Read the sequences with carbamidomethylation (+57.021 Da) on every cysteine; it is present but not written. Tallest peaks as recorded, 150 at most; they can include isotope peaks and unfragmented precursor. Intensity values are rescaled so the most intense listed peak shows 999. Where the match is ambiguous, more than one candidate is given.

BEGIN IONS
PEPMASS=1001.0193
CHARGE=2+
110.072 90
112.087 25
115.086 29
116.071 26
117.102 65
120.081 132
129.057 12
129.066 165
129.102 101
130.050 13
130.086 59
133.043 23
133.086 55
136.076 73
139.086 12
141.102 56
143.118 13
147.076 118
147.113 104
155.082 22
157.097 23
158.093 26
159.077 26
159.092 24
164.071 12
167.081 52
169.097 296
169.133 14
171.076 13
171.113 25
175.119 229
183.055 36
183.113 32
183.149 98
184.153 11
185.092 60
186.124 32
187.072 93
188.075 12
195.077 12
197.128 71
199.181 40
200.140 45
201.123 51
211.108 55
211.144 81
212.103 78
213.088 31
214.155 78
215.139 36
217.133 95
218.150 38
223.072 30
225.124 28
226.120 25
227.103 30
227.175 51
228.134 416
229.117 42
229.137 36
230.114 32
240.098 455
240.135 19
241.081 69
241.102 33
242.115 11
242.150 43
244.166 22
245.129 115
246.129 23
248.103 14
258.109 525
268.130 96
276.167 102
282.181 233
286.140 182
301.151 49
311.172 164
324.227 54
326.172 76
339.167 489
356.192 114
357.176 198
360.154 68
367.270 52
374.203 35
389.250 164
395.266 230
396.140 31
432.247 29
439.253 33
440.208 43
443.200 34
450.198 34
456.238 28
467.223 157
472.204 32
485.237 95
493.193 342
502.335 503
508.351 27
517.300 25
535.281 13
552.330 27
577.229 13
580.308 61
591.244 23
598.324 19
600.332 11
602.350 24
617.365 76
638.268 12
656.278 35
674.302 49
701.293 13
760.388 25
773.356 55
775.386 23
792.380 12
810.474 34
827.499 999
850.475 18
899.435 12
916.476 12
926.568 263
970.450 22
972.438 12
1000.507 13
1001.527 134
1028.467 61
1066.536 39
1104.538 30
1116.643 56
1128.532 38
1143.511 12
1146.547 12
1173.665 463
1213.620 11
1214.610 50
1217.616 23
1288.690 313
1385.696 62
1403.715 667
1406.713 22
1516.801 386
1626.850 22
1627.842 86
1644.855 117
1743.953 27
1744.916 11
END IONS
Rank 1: EQVQIDDGW[Trp->Kynurenin]VPLDILTR [probable]
Mods: oxidation to kynurenine on W9 | Elemental formula: C88H141N23O30 | Calculated mass: 2000.0215 Da | Precursor error: +1.3 ppm | Matched intensity: 61% | Cleavages seen: 14 of 16 | Species: Spodoptera frugiperda | Precursor neutral mass: 2000.024 Da
Labelled peaks: 112.087 [imm(R-NH3)]; 158.093 [y(1)-NH3]; 159.092 [imm(W)]; 169.133 [int. VP-CO]; 175.119 [y(1)]; 183.149 [int. PL-CO]; 184.153 [int. PL-CO+i]; 197.128 [int. VP]; 199.181 [int. IL-CO]; 200.140 [int. QV-CO]; 201.123 [int. ID-CO]; 211.144 [int. PL]; 214.155 [int. QI-CO]; 215.139 [int. LT]; 227.175 [int. IL]; 228.134 [int. QV]; 229.117 [int. ID]; 229.137 [int. QV+i]; 230.114 [a(2)]; 240.098 [b(2)-H2O]; 241.081 [b(2)-NH3]; 241.102 [b(2)-H2O+i]; 242.150 [int. QI]; 248.103 [int. GW[Trp->Kynurenin]]; 258.109 [b(2)]; 276.167 [y(2)]; 326.172 [int. PLD]; 339.167 [b(3)-H2O]; 356.192 [int. QVQ]; 357.176 [b(3)]; 389.250 [y(3)]; 439.253 [int. PLDI]; 467.223 [b(4)-H2O]; 472.204 [int. QIDD]; 485.237 [b(4)]; 502.335 [y(4)]; 580.308 [b(5)-H2O]; 598.324 [b(5)]; 600.332 [y(5)-NH3]; 617.365 [y(5)]; 810.474 [y(7)-NH3]; 827.499 [y(7)]; 926.568 [y(8)]; 1116.643 [y(9)]; 1173.665 [y(10)]; 1288.690 [y(11)]; 1385.696 [y(12)-H2O]; 1403.715 [y(12)]; 1516.801 [y(13)]; 1626.850 [y(14)-H2O]; 1627.842 [y(14)-NH3]; 1644.855 [y(14)]

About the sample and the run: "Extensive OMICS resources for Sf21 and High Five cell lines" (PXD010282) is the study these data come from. The study's record names Spodoptera frugiperda and Trichoplusia ni. Sample conditions: strain: Sf21; material: cells; extract: tryptic peptides, high pH reversed-phase prefractionated; method: MaxQuant Andromeda peak list, HCD FTMS. The protease used was trypsin. Charge deconvolution was applied to those fragments whose charge was readable.